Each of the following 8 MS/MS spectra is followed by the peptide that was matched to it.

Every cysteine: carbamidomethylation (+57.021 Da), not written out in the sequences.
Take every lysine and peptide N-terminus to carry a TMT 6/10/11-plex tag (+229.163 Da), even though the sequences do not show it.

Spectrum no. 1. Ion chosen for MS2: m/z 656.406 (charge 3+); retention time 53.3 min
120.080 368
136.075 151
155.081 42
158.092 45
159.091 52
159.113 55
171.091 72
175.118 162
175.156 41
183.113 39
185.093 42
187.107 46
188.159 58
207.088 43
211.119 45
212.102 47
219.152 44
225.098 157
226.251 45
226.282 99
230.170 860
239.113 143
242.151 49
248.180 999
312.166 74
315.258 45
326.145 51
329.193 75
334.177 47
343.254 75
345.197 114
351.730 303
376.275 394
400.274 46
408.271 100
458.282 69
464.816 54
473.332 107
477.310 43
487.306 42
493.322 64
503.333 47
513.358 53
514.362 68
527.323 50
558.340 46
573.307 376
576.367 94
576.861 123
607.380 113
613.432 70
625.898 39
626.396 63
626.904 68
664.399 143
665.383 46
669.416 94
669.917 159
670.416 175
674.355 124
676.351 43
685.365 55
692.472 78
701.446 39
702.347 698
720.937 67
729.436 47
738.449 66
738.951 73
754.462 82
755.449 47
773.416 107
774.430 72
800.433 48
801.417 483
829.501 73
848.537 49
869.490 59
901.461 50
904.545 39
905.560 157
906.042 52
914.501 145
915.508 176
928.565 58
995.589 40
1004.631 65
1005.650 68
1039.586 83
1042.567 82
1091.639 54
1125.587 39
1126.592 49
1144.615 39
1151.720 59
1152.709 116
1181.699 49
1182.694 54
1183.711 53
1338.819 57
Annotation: 175.118 (y1 +R) | 329.193 (y3 +PG) | 527.323 (y5 +VV) | 754.462 (y7 +NL) | 869.490 (y8 +D) | 1039.586 (y10 +GI) | 351.730 (b2^2 +KD) | 408.271 (b3^2 +L) | 464.816 (b4^2 +I) | 493.322 (b5^2 +G) | 607.380 (b7^2 +ID) | 664.399 (b8^2 +N) | 720.937 (b9^2 +L) | 158.092 (y1-17) | 312.166 (y3-17) | 230.170 (intact tag)
Suggested sequence: KDLIGIDNLVVPGR, high
Matched intensity: 21%; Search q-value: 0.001; Protein match: FERM, ARHGEF and pleckstrin domain-containing protein 1 (FARP1, Q9Y4F1); Protein positions: 745-758; Observed mass: 1966.196 Da

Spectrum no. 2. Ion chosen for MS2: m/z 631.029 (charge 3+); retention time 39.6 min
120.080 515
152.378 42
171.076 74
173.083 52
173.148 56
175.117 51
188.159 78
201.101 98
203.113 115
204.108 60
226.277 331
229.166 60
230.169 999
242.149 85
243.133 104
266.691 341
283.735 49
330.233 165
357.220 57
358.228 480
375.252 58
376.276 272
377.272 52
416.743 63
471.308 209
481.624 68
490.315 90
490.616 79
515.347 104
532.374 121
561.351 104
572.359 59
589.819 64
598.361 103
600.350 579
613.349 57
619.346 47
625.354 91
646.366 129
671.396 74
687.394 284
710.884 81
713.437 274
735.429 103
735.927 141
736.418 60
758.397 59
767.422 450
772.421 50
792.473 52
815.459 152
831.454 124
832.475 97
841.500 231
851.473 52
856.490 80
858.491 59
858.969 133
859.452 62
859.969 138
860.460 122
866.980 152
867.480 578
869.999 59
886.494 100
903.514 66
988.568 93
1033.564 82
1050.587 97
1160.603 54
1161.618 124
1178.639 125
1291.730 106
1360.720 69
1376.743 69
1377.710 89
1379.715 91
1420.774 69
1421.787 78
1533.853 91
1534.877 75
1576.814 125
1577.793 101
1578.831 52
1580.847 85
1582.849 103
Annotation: 376.276 (y1 +K) | 532.374 (y2 +R) | 266.691 (y2^2) | 832.475 (y5 +QGD) | 416.743 (y5^2) | 903.514 (y6 +A) | 1050.587 (y7 +F) | 1178.639 (y8 +Q) | 589.819 (y8^2) | 1291.730 (y9 +I) | 646.366 (y9^2) | 1420.774 (y10 +E) | 710.884 (y10^2) | 1533.853 (y11 +I) | 767.422 (y11^2) | 358.228 (b1 +Q) | 471.308 (b2 +I) | 600.350 (b3 +E) | 713.437 (b4 +I) | 841.500 (b5 +Q) | 988.568 (b6 +F) | 758.397 (b11^2) | 515.347 (y2-17) | 687.394 (y4-17) | 815.459 (y5-17) | 886.494 (y6-17) | 1033.564 (y7-17) | 1161.618 (y8-17) | 330.233 (a1) | 572.359 (a3) | 625.354 (parent-17^3) | 242.149 (IQ internal) | 243.133 (IE internal) | 120.080 (imm F) | 230.169 (intact tag) | 1421.787 (y10 M+1)
Suggested sequence: QIEIQFAQGDRK, very high
Matched intensity: 60%; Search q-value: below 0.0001; Observed mass: 1890.065 Da

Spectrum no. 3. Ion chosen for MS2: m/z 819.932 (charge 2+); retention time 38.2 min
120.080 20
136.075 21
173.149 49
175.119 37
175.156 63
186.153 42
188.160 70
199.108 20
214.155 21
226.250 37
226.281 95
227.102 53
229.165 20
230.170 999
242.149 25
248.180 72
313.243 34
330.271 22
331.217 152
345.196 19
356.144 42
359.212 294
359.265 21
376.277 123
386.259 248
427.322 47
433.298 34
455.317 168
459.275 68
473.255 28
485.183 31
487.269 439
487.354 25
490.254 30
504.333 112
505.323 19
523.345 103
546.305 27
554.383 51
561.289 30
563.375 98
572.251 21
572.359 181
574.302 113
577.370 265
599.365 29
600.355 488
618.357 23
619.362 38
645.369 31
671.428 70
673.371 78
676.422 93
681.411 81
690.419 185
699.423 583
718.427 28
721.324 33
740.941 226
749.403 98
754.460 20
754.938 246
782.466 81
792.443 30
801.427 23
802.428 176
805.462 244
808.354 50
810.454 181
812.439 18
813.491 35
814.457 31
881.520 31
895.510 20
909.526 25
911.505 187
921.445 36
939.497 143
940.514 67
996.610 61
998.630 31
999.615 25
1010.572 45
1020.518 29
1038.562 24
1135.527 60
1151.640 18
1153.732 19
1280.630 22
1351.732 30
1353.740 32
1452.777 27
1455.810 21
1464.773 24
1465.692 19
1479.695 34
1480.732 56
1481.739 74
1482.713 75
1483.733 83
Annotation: 376.277 (y1 +K) | 504.333 (y2 +Q) | 619.362 (y3 +D) | 718.427 (y4 +V) | 1280.630 (y9) | 359.212 (b1 +E) | 490.254 (b2 +M) | 561.289 (b3 +A) | 721.324 (b4 +C) | 808.354 (b5 +S) | 921.445 (b6 +I) | 1020.518 (b7 +V) | 1135.527 (b8 +D) | 813.491 (y5-18) | 331.217 (a1) | 230.170 (intact tag)
Suggested sequence: EMACSIVDQK, high
Matched intensity: 23%; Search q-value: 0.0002; Protein match: Serine/threonine-protein kinase D1 (PRKD1, Q15139); Protein positions: 79-88; Observed mass: 1637.849 Da

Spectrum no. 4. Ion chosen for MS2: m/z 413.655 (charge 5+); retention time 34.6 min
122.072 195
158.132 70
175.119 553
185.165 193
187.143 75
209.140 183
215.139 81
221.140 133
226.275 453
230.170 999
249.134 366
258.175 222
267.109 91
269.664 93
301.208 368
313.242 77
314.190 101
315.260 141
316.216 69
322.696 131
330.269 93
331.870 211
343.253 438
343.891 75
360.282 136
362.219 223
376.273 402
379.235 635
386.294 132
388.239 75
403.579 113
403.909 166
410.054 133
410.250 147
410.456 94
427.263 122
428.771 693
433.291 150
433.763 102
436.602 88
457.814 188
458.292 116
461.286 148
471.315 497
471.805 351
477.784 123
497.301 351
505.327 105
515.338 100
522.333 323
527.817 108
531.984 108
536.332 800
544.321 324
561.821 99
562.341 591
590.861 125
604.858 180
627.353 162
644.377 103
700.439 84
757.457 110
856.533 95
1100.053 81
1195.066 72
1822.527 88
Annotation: 175.119 (y1 +R) | 515.338 (y4 +ALR) | 258.175 (y4^2) | 644.377 (y5 +E) | 322.696 (y5^2) | 757.457 (y6 +I) | 379.235 (y6^2) | 856.533 (y7 +V) | 428.771 (y7^2) | 497.301 (y8^2 +H) | 331.870 (y8^3) | 561.821 (y9^2 +E) | 531.984 (y11^3 +NK) | 343.253 (b1 +L) | 471.315 (b2 +Q) | 471.805 (b4^2 +NK) | 536.332 (b5^2 +E) | 604.858 (b6^2 +H) | 403.579 (b6^3) | 436.602 (b7^3 +V) | 314.190 (y2-17) | 627.353 (y5-17) | 527.817 (b5-17^2) | 315.260 (a1) | 410.054 (parent-18^5) | 410.250 (parent-17^5) | 267.109 (EH internal) | 230.170 (intact tag)
Suggested sequence: LQNKEHVIEALRR, very high
Matched intensity: 54%; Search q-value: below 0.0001; Protein match: Large ribosomal subunit protein uL16 (RPL10, P27635); Protein positions: 142-154; Observed mass: 2063.239 Da

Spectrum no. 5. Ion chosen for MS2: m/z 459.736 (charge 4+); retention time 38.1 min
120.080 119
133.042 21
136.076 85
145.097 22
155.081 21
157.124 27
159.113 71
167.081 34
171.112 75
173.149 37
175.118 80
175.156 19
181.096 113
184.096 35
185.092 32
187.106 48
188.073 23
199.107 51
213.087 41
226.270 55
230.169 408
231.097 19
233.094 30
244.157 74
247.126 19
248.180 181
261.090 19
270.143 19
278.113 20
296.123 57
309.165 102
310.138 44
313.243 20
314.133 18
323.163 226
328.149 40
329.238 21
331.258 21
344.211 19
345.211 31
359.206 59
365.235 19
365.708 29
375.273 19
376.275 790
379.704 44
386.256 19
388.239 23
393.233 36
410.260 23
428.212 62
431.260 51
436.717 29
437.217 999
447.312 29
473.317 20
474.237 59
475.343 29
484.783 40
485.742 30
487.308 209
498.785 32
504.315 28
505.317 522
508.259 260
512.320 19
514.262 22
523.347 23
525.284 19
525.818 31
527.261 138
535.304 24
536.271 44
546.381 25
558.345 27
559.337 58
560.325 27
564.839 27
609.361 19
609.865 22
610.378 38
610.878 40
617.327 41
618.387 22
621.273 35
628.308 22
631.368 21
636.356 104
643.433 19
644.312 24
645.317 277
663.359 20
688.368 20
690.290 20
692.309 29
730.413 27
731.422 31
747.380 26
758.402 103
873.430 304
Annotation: 376.275 (y1 +K) | 505.317 (y2 +E) | 636.356 (y3 +M) | 393.233 (b1 +Y) | 508.259 (b2 +D) | 645.317 (b3 +H) | 323.163 (b3^2) | 758.402 (b4 +L) | 379.704 (b4^2) | 873.430 (b5 +D) | 437.217 (b5^2) | 485.742 (b6^2 +P) | 536.271 (b7^2 +T) | 487.308 (y2-18) | 244.157 (y2-18^2) | 428.212 (b5-18^2) | 527.261 (b7-18^2) | 365.235 (a1) | 617.327 (a3) | 171.112 (PT-28 internal) | 181.096 (PT-18 internal) | 185.092 (DP-28 internal) | 199.107 (PT internal) | 213.087 (DP internal) | 231.097 (TE internal) | 233.094 (EM-28 internal) | 261.090 (EM internal) | 296.123 (DPT-18 internal) | 310.138 (PTE-18 internal) | 314.133 (DPT internal) | 328.149 (PTE internal) | 136.076 (imm Y) | 230.169 (intact tag)
Suggested sequence: YDHLDPTEMEK, very high
Matched intensity: 70%; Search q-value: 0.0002; Protein match: Heat shock 70 kDa protein 4L (HSPA4L, O95757); Protein positions: 726-736; Observed mass: 1834.915 Da

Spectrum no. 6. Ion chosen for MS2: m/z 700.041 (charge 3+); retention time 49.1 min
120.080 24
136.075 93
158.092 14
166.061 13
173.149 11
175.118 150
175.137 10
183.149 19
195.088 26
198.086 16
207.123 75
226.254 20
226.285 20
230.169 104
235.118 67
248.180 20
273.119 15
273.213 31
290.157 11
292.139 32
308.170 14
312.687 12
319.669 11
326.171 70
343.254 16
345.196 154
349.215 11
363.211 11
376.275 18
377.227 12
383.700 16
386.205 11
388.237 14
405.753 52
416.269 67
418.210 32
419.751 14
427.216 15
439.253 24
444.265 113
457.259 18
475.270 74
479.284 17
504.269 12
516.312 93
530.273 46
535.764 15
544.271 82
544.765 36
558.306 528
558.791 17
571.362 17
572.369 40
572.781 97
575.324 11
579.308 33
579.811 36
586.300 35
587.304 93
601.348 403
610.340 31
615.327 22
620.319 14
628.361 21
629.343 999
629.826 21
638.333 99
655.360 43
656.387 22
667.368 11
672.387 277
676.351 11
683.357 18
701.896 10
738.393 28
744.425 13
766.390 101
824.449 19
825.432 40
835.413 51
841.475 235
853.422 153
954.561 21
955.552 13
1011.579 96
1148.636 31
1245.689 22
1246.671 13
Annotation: 175.118 (y1 +R) | 516.312 (y4 +LLD) | 744.425 (y6 +ID) | 841.475 (y7 +P) | 954.561 (y8 +I) | 1011.579 (y9 +G) | 1148.636 (y10 +H) | 1245.689 (y11 +P) | 388.237 (b2 +GT) | 475.270 (b3 +S) | 638.333 (b4 +Y) | 766.390 (b5 +Q) | 853.422 (b6 +S) | 544.271 (b8^2 +PH) | 572.781 (b9^2 +G) | 158.092 (y1-17) | 273.119 (y2-17) | 386.205 (y3-17) | 824.449 (y7-17) | 457.259 (b3-18) | 620.319 (b4-18) | 835.413 (b6-18) | 610.340 (a4) | 738.393 (a5) | 825.432 (a6) | 292.139 (PHG internal) | 308.170 (HGI internal) | 326.171 (PID internal) | 439.253 (IPID internal) | 667.368 (PIDLLD internal) | 136.075 (imm Y) | 230.169 (intact tag)
Suggested sequence: GTSYQSPHGIPIDLLDR, very high
Matched intensity: 33%; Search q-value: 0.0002; Protein match: RuvB-like 2 (RUVBL2, Q9Y230); Protein positions: 337-353; Observed mass: 2097.101 Da

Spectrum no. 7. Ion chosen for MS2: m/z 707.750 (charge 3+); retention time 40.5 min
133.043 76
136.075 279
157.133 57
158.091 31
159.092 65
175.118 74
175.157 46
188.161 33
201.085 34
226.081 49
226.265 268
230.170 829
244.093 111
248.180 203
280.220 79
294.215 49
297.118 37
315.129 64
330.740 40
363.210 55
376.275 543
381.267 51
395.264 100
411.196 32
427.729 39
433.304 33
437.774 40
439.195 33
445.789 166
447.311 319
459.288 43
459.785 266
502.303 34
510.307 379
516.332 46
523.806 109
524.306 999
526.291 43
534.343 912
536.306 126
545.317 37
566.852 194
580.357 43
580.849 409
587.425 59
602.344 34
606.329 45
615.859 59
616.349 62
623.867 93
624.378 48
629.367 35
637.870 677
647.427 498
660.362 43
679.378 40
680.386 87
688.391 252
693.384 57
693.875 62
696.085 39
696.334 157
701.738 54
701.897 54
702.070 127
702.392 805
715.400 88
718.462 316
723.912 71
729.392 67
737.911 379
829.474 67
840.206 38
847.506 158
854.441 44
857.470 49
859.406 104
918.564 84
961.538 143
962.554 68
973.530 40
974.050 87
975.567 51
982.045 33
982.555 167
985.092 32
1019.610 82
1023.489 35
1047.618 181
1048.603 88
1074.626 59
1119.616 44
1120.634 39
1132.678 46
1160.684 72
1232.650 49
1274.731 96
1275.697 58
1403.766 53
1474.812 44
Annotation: 376.275 (y1 +K) | 447.311 (y2 +A) | 534.343 (y3 +S) | 647.427 (y4 +L) | 718.462 (y5 +A) | 847.506 (y6 +E) | 961.538 (y7 +N) | 1074.626 (y8 +L) | 602.344 (y9^2 +E) | 587.425 (b1 +K) | 294.215 (b1^2) | 395.264 (b3^2 +TT) | 918.564 (b4 +E) | 459.785 (b4^2) | 524.306 (b5^2 +E) | 1160.684 (b6 +L) | 580.849 (b6^2) | 1274.731 (b7 +N) | 637.870 (b7^2) | 1403.766 (b8 +E) | 702.392 (b8^2) | 1474.812 (b9 +A) | 737.911 (b9^2) | 516.332 (y3-18) | 693.384 (b8-18^2) | 693.875 (b8-17^2) | 729.392 (b9-17^2) | 701.738 (parent-18^3) | 702.070 (parent-17^3) | 201.085 (EA internal) | 226.081 (NE-18 internal) | 244.093 (NE internal) | 297.118 (NEA-18 internal) | 315.129 (NEA internal) | 230.170 (intact tag)
Suggested sequence: KTTEELNEALSAK, very high
Matched intensity: 62%; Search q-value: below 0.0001; Protein match: Protein Hook homolog 3 (HOOK3, Q86VS8); Protein positions: 180-192; Observed mass: 2120.228 Da

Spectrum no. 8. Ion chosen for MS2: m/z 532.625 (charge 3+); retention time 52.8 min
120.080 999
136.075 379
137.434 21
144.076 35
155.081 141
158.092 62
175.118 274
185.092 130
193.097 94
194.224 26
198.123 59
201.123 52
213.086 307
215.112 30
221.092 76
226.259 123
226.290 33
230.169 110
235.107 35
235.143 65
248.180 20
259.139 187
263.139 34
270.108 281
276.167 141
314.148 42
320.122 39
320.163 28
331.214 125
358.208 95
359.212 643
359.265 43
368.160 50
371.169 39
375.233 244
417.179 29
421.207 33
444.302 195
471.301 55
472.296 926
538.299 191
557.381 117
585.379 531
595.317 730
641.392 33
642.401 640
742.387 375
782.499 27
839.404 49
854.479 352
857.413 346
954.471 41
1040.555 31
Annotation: 175.118 (y1 +R) | 276.167 (y2 +T) | 375.233 (y3 +V) | 538.299 (y4 +Y) | 595.317 (y5 +G) | 742.387 (y6 +F) | 857.413 (y7 +D) | 954.471 (y8 +P) | 359.212 (b1 +E) | 472.296 (b2 +L) | 585.379 (b3 +L) | 642.401 (b4 +G) | 854.479 (b6 +PD) | 158.092 (y1-17) | 259.139 (y2-17) | 358.208 (y3-17) | 839.404 (y7-18) | 1040.555 (b8-18) | 331.214 (a1) | 444.302 (a2) | 557.381 (a3) | 155.081 (GP internal) | 185.092 (PD-28 internal) | 193.097 (GY-28 internal) | 201.123 (VT internal) | 213.086 (PD internal) | 221.092 (GY internal) | 235.143 (YV-28 internal) | 263.139 (YV internal) | 270.108 (GPD internal) | 320.122 (DFG internal) | 368.160 (FGY internal) | 417.179 (GPDF internal) | 421.207 (GYVT internal) | 120.080 (imm F) | 136.075 (imm Y) | 230.169 (intact tag)
Suggested sequence: ELLGPDFGYVTR, very high
Matched intensity: 93%; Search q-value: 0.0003; Protein match: Protein-arginine deiminase type-2 (PADI2, Q9Y2J8); Protein positions: 384-395; Observed mass: 1594.853 Da

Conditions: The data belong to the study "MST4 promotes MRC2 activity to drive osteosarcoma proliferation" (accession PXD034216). Taxonomy: Homo sapiens. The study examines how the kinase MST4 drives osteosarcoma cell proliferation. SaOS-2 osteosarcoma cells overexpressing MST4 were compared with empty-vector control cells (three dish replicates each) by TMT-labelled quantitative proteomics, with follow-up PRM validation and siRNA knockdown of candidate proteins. Conditions of this sample: strain: SaOS-2; material: osteosarcoma cells; tmt mix: MST4 overexpression and empty vector control, three replicates each. The peptides come from proteins digested with trypsin. The measurements used Orbitrap Fusion as the mass spectrometer and HCD for fragmentation.